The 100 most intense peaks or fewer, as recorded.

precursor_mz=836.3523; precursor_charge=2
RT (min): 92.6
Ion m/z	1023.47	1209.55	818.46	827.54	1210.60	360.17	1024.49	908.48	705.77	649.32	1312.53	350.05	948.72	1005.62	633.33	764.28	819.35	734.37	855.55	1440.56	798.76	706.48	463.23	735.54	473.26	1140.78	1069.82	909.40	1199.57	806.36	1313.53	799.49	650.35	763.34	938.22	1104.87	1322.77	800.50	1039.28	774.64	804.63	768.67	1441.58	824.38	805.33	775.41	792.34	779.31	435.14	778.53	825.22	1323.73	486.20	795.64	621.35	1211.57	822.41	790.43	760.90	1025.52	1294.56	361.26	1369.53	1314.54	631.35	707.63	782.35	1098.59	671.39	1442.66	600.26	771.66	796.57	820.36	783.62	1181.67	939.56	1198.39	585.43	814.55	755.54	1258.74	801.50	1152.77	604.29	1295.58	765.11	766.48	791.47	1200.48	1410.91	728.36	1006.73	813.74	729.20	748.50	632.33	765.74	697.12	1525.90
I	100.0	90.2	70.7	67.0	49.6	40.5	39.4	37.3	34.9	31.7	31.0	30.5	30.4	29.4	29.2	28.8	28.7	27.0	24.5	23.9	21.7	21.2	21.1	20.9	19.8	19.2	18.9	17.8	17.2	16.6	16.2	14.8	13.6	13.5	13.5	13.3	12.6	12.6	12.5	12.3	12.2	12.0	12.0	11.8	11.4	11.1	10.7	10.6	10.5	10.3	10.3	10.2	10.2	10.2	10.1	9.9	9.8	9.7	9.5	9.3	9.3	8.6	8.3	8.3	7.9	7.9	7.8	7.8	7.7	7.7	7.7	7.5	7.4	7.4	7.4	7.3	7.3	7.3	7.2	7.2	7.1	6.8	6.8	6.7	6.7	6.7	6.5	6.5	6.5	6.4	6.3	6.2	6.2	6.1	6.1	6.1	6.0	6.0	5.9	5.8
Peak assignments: y4 (360.17) | y5 +I (473.26) | y6 +C[Carbamidomethyl] (633.33) | y7 +T (734.37) | y8 +C[Propionamide] (908.48) | y9 +D (1023.47) | y10 +W (1209.55) | b3 +DSM[Oxidation] (350.05) | b4 +I (463.23) | b5 +W (649.32) | b6 +D (764.28) | b7 +C[Propionamide] (938.22) | b8 +T (1039.28) | b9 +C[Carbamidomethyl] (1199.57) | b10 +I (1312.53) | b11 +G (1369.53) | b12 +A (1440.56) | b5-H2O (631.35) | b10-H2O (1294.56) | a4 (435.14) | a5 (621.35) | prec-H2O 2+ (827.54) | y4 isotope (361.26) | b5 isotope (650.35) | b6 isotope (765.11) | y8 isotope (909.40) | y9 isotope (1024.49) | b9 isotope (1200.48) | y10 isotope (1210.60) | b10-H2O isotope (1295.58) | b10 isotope (1313.53) | b12 isotope (1441.58)
Shortlist:
- DSM[Oxidation]IWDC[Propionamide]TC[Carbamidomethyl]IGAGR | 90%
Modified residues: oxidation on M3, propionamide on C7 and carbamidomethylation on C9; Calculated monoisotopic mass: 1670.6851 Da; Error: +3.0 ppm; Share of listed intensity explained: 51%; Backbone bonds with an ion: 10 of 13; Protein match: Fibronectin (FN1, P02751); Position in protein: 117-130; Order not shown by the fragments: D1-M3, G13-R14

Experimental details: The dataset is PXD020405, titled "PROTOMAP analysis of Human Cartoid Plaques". Sample source (organism): Homo sapiens. 100 µg protein extract separated on 10% SDS-PAGE; each lane cut into 22 bands, in-gel trypsin digestion; label-free LC-MS/MS on LTQ or LTQ Orbitrap Velos. The protease used was trypsin. Fragmentation was carried out by CID. Low-resolution MS/MS; allow 0.5 m/z on fragment masses.